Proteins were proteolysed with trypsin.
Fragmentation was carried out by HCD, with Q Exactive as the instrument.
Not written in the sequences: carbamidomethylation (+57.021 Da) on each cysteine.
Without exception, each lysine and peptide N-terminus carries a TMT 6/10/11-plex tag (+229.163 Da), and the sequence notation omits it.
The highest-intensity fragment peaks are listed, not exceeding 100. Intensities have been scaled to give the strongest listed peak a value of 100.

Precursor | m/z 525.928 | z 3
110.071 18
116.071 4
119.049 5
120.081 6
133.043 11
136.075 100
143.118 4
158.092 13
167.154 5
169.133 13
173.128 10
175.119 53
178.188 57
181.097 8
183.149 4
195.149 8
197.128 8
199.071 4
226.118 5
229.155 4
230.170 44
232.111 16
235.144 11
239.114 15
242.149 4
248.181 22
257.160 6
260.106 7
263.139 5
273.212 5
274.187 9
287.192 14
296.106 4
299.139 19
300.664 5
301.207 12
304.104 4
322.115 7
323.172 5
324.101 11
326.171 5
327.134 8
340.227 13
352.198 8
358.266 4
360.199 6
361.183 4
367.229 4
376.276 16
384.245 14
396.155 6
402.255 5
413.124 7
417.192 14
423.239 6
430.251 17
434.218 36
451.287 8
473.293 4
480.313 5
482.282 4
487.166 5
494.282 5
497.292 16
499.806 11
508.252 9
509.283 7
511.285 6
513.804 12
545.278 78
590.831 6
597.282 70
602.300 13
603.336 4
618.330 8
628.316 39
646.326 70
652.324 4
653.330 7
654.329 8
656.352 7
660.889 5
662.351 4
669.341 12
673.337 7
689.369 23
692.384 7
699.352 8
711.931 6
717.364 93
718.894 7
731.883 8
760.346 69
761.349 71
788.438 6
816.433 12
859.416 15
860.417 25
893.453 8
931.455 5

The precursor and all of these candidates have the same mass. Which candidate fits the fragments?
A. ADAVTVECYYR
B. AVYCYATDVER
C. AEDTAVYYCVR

C
Ion matches (b and y): 2 for A, 2 for B and 12 for C.

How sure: near certain
Peak assignments: 133.043 immonium C(cam); 136.075 immonium Y; 158.092 y1-NH3; 175.119 y1; 230.170 whole tag; 232.111 internal-CV-CO; 235.144 internal-VY-CO; 257.160 y2-NH3; 260.106 internal-CV; 263.139 internal-VY; 273.212 a1; 274.187 y2; 296.106 internal-YC-CO; 299.139 internal-YY-CO; 301.207 b1; 324.101 internal-YC; 327.134 internal-YY; 402.255 a2; 417.192 y3-NH3; 430.251 b2; 434.218 y3; 487.166 internal-YYC; 545.278 b3; 597.282 y4; 618.330 a4; 628.316 b4-H2O; 646.326 b4; 689.369 a5; 699.352 b5-H2O; 717.364 b5; 760.346 y5; 788.438 a6; 816.433 b6; 859.416 y6